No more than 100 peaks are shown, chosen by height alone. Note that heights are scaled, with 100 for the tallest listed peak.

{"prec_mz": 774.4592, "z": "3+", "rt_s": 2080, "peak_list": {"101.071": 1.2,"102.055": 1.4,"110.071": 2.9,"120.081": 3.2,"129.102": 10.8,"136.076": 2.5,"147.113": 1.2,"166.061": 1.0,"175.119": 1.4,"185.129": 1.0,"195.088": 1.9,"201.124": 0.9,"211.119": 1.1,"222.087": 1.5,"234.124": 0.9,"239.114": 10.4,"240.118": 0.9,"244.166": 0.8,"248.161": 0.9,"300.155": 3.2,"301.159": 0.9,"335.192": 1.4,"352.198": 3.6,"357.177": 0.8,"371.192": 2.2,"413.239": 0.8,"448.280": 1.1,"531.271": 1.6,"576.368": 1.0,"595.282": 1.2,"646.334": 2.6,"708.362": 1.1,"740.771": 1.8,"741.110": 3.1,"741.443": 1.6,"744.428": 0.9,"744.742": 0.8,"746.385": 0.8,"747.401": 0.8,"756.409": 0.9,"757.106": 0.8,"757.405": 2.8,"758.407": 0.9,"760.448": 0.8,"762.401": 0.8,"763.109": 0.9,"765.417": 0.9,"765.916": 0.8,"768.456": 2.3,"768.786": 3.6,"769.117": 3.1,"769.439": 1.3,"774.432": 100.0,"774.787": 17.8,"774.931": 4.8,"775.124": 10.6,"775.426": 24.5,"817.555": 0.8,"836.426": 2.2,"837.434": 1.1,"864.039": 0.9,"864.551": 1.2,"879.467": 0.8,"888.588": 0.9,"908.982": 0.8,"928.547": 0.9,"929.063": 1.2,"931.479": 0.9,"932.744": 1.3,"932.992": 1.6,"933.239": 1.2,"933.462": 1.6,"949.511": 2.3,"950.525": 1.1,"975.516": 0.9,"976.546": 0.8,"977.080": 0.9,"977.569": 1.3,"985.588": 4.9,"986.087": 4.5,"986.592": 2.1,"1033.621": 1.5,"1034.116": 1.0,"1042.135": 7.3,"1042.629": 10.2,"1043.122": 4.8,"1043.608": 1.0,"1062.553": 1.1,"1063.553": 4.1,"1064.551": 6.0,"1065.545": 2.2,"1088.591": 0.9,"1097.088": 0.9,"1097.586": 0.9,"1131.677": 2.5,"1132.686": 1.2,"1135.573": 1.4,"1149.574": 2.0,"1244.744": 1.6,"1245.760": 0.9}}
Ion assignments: 147.113 [y1+ +K]; 248.161 [y2+ +T]; 335.192 [y3+ +S]; 448.280 [y4+ +L]; 576.368 [y5+ +K]; 817.555 [y7+ +LK]; 888.588 [y8+ +A]; 1131.677 [y10+ +NE]; 1244.744 [y11+ +I]; 864.039 [y15++]; 928.547 [y16++ +E]; 985.588 [y17++ +N]; 1042.135 [y18++ +L]; 740.771 [y19+++ +H]; 239.114 [b2+ +TH]; 352.198 [b3+ +L]; 595.282 [b5+ +NE]; 708.362 [b6+ +L]; 836.426 [b7+ +Q]; 949.511 [b8+ +L]; 129.102 [y1-H2O+]; 977.080 [y17-NH3++]; 1033.621 [y18-NH3++]; 211.119 [a2+]; 768.456 [p-H2O+++]; 768.786 [p-NH3+++]; 357.177 [int. LNE]; 371.192 [int. ELQ]; 101.071 [imm. Q]; 102.055 [imm. E]; 110.071 [imm. H]; 240.118 [b2+ isotope]; 741.110 [y19+++ isotope]; 741.443 [y19+++ 2nd isotope]; 769.117 [p-NH3+++ isotope]; 837.434 [b7+ isotope]; 986.087 [y17++ isotope]; 986.592 [y17++ 2nd isotope]; 1034.116 [y18-NH3++ isotope]; 1042.629 [y18++ isotope]; 1043.122 [y18++ 2nd isotope]; 1132.686 [y10+ isotope]
Assignment: THLNELQLKINEALKKLSTK
Estimated confidence: 99%
Not ruled out: n/a
Mods: none; Formula: C103H181N29O31; Monoisotopic mass: 2320.3478 Da; Error: +3.4 ppm; Share of listed intensity explained: 32%; Bonds covered: 17 of 19; Protein match: RNA polymerase, sigma-24 subunit, ECF subfamily (Amuc_0459, B2UNI5); Taxon: Akkermansia muciniphila; Neutral mass: 2320.356 Da; Residues whose order the peaks leave open: N11-E12, L14-K15

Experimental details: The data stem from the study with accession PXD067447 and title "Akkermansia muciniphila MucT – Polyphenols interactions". Sample organism: Akkermansia muciniphila ATCC BAA-835. Experimental condition: strain: MucT (ATCC BAA-835); material: cells; medium: basal medium; treatment: vehicle control; time: 21 h. Protein cleavage by trypsin. Instrument: Orbitrap Exploris 480; fragmentation: HCD.